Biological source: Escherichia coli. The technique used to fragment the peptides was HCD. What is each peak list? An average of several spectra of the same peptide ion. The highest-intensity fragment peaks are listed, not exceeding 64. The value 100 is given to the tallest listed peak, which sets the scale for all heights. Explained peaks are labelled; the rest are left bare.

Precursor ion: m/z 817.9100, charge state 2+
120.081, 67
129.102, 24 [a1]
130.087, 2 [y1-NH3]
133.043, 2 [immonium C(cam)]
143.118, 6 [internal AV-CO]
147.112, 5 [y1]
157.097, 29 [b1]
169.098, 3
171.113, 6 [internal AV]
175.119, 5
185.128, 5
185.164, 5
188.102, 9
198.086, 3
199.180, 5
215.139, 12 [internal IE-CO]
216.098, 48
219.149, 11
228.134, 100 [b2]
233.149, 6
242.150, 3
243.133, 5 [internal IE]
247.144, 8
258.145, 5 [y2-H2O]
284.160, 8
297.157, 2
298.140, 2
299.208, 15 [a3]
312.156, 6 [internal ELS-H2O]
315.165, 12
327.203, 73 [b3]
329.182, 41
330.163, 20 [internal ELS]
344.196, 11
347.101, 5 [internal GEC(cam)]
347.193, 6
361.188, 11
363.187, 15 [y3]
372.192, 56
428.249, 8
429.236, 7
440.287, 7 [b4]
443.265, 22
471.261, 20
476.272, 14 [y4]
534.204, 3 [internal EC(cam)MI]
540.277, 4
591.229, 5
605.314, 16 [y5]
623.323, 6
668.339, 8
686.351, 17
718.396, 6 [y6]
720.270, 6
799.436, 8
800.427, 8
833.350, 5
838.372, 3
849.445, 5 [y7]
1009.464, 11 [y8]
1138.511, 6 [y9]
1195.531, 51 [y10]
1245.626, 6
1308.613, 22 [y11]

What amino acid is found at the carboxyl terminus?
Residue: lysine (K).

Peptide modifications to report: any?
Yes. To report: carbamylation on the N-terminus and carbamidomethylation on C7.

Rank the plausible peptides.
(carb)-IAVIGEC(cam)MIELSEK
How sure: 99%